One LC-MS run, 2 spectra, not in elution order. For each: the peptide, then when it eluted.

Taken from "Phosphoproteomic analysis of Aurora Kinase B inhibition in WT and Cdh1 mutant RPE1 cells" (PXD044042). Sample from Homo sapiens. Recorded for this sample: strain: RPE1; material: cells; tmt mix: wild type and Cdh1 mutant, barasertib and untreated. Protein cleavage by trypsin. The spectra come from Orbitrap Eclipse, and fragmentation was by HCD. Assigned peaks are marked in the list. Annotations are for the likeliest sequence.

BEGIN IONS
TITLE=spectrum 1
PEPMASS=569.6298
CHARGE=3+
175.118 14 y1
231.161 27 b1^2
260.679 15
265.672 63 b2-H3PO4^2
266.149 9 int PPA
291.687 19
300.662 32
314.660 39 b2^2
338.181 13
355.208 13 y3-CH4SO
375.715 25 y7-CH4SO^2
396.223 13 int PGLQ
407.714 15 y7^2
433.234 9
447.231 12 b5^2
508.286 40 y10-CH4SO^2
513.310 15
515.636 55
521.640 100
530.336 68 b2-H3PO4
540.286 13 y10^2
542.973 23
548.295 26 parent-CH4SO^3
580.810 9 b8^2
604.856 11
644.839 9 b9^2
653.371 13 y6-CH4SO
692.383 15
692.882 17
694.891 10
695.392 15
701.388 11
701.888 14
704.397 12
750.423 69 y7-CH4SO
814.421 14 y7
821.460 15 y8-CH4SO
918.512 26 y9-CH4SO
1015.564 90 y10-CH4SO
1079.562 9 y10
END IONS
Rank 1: [TMTpro]-RS[Phospho]PPAPGLQPM[Oxidation]R
Reliability: 99%
Close rivals: none close
Recorded at 12.6 min

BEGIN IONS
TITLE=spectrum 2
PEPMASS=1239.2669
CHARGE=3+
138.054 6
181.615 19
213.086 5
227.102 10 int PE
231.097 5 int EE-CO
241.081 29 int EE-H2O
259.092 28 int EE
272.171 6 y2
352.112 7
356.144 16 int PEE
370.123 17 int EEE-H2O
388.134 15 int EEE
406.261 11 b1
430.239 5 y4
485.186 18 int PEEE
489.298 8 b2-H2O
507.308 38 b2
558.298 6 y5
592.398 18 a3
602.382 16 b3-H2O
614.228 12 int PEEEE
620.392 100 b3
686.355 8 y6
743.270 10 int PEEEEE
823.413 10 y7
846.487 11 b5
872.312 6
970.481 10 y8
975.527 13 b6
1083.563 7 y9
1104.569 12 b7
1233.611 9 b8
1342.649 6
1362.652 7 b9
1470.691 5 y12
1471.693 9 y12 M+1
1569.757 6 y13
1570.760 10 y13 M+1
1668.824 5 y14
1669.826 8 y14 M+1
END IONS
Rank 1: [TMTpro]-TTIPEEEEEEEEAAGVVVEEELFHQQGTPR
Reliability: 99%
Close rivals: none close
Recorded at 98.9 min